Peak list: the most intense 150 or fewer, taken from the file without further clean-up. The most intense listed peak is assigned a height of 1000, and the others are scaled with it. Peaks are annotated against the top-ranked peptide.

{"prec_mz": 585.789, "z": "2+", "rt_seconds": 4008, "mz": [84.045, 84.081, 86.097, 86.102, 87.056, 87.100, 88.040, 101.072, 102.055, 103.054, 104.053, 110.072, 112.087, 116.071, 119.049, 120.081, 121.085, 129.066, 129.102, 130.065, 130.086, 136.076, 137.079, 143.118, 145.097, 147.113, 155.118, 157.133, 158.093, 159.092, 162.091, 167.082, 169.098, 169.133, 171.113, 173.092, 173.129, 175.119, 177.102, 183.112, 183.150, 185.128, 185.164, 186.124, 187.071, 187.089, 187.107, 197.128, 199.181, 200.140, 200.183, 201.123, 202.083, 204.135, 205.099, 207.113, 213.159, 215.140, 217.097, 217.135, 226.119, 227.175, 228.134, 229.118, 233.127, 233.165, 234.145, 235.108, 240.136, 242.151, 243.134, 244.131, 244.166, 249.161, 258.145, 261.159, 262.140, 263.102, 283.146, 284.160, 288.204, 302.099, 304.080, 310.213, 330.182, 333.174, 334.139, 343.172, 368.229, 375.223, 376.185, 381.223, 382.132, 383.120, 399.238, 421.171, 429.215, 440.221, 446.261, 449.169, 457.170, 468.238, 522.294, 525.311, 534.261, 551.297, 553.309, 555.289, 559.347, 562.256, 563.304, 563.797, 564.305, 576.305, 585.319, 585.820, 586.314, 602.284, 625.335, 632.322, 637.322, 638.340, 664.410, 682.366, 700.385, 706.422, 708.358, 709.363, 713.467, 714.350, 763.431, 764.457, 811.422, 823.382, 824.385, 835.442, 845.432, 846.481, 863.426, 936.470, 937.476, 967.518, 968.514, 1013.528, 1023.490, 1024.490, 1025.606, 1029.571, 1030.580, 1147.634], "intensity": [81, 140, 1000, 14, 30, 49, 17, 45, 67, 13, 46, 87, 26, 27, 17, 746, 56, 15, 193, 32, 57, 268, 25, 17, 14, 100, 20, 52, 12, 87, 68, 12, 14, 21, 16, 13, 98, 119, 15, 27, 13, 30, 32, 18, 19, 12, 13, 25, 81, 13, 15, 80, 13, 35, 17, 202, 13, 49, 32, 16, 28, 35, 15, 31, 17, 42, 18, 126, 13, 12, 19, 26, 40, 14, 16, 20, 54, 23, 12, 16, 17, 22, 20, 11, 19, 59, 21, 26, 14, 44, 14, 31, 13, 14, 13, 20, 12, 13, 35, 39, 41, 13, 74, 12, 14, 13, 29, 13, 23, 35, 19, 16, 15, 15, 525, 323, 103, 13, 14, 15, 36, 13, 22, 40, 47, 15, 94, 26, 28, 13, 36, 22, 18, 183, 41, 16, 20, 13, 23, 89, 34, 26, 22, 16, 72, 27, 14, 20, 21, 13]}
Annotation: 147.113: y1, 262.140: y2, 375.223: y3, 522.294: y4, 637.322: y5, 708.358: y6, 823.382: y7, 936.470: y8, 1023.490: y9, 235.108: b2, 534.261: b5, 129.102: y1-H2O, 130.086: y1-NH3, 244.131: y2-H2O, 217.097: b2-H2O, 330.182: b3-H2O, 207.113: a2, 173.129: int SI-CO, 183.112: int SI-H2O, 187.071: int DA, 201.123: int SI, 229.118: int ID, 233.165: int FL-CO, 261.159: int FL, 263.102: int DF, 302.099: int DAD, 334.139: int ADF, 376.185: int DFL, 449.169: int DADF, 84.081: immonium K-NH3, 86.097: immonium L/I, 88.040: immonium D, 120.081: immonium F, 87.100: immonium L/I iso1, 121.085: immonium F iso1, 709.363: y6 iso1, 824.385: y7 iso1, 937.476: y8 iso1, 1024.490: y9 iso1
Candidate sequences:
  FSIDADFLDK (99%)
Monoisotopic mass: 1169.5605 Da; Explained intensity: 50%; Precursor neutral mass: 1169.563 Da; Residues the ladder does not order: none

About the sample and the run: Sampled organism(s): Maribacter sp. MAR_2009_72. The digestion used trypsin. MS/MS on Q Exactive HF, fragmentation by HCD.